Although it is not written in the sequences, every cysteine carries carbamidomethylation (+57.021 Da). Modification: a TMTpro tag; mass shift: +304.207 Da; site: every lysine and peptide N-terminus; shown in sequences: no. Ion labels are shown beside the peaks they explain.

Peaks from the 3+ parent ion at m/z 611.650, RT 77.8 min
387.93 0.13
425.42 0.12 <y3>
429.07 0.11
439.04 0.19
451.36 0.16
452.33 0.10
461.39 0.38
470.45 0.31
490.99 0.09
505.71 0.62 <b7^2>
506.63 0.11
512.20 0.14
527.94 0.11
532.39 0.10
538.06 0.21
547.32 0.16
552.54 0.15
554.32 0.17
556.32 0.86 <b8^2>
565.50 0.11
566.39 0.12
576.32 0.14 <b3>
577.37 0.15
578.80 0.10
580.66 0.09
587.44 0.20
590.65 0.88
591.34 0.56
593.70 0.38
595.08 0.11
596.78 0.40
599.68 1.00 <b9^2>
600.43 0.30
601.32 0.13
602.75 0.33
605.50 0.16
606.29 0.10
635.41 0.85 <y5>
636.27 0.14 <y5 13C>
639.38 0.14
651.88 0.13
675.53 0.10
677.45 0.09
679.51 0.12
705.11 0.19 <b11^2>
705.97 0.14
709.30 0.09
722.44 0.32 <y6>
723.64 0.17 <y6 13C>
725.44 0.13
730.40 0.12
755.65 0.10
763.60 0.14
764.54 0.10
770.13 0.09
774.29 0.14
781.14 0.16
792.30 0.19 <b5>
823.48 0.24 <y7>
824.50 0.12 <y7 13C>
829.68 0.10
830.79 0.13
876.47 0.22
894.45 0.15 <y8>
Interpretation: EAAESFATSPLSYR (prob. 99%)
Mods: only the fixed ones
Chemical formula: C75[13C]7H126N18[15N]2O27
Theoretical neutral mass: 1831.9277 Da
Matched intensity: 36%
Cleavages seen: 7 of 13
Protein's organism: Mus musculus
Neutral mass: 1831.928 Da
Stretches of unproven order: E1-A3, E4-S5, P10-L11, S12-R14

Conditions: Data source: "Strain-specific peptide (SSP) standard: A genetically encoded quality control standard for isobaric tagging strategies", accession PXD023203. Origin (species): Mus musculus. The protease used was trypsin. Tandem mass spectra were obtained on Orbitrap Eclipse by means of CID fragmentation. Low-resolution MS/MS; allow 0.5 m/z on fragment masses.